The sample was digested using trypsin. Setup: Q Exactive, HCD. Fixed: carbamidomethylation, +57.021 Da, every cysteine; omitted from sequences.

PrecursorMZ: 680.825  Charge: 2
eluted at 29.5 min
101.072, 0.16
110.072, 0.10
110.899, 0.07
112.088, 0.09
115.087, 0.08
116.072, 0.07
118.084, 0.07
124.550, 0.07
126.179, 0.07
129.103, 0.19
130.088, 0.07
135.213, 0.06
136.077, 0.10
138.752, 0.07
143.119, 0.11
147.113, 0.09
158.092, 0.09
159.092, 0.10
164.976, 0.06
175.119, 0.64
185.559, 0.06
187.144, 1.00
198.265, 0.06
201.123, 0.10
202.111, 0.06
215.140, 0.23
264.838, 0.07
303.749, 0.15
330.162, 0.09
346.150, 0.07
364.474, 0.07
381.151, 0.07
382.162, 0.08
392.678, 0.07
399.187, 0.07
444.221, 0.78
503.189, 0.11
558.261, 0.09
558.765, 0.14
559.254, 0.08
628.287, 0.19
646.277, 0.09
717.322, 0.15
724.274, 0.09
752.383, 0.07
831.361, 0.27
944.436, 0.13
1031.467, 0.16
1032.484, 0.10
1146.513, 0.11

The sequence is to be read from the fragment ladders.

Precursor (2+) at m/z 680.825: neutral mass 1359.635 Da.

y series, reading in from the C-terminus, initial value water plus a proton (19.018):
y1 175.119: +156.101 = R
y? 444.221: +269.102 = a stretch that the mass alone does not identify
y? 559.254: +115.033 = D
y? 646.277: +87.023 = S
y? 717.322: +71.045 = A
y? 831.361: +114.039 = N
y? 944.436: +113.075 = L/I
y? 1031.467: +87.031 = S
y? 1146.513: +115.046 = D
From the final y ion to the full peptide (MH+): 214.13 = a gap that fits L/I + T (order open)

Reading from the N-terminal end, the b series starts at a proton (1.007):
b2 215.140: +214.133 = a gap that fits L/I + T (order open)
b3 330.162: +115.022 = D

From these steps alone: [214.133 Da]DSLNASD[269.102 Da]R. L stands for leucine or isoleucine, which have the same mass.

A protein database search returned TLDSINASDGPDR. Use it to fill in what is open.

214.133 = TL (calculated 214.132)
269.102 = GPD (calculated 269.101)
The whole peptide comes to 1359.627 Da, against 1359.635 measured.

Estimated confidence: 0.90
Identified fragments: 187.144 (a2), 444.221 (y4), 175.119 (y1), 831.361 (y8), 215.140 (b2), 1031.467 (y10), 717.322 (y7), 944.436 (y9), 1146.513 (y11), 201.123 (internal SI), 646.277 (y6), 112.088 (imm(R-NH3)), 330.162 (b3), 158.092 (y1-NH3), 559.254 (y5), 399.187 (b4-H2O)